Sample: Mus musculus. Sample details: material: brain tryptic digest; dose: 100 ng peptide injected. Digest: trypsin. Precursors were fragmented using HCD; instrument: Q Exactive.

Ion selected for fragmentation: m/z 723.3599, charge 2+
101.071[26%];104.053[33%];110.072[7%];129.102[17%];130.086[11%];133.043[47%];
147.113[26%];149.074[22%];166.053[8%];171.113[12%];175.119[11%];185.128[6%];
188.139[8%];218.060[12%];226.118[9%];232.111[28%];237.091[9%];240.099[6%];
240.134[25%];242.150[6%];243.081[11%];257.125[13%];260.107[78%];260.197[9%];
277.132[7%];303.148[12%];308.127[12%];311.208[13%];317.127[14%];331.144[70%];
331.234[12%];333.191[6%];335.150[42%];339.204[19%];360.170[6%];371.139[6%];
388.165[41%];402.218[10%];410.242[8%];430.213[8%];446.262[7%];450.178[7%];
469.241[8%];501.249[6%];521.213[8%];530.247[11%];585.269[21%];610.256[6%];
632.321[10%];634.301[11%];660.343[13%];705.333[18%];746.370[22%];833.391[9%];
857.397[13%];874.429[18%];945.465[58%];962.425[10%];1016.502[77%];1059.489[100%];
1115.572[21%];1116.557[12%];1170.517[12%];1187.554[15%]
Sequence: LGC[+57.0215]VAAQNGEDAIK
How sure: almost certain
Modifications: carbamidomethylation on C3
Chemical formula: C59H100N18O22S
Calculated monoisotopic mass: 1444.6980 Da
Precursor error: +5.0 ppm
Matched intensity: 45%
From protein: Protein kinase C epsilon type (Prkce, P16054)
Taxon: Mus musculus
Measured neutral mass: 1444.705 Da
Fragment ions: 101.071: imm. Q | 129.102: y1-H2O | 130.086: y1-NH3 | 133.043: imm. C(cam) | 147.113: y1 | 171.113: b2 | 242.150: int(VAA) | 260.197: y2 | 303.148: a3 | 317.127: int(GC[+57.0215]V) | 331.144: b3 | 331.234: y3 | 388.165: int(GC[+57.0215]VA) | 402.218: a4 | 430.213: b4 | 446.262: y4 | 501.249: b5 | 632.321: y6 | 746.370: y7 | 857.397: y8-NH3 | 874.429: y8 | 945.465: y9 | 1016.502: y10 | 1115.572: y11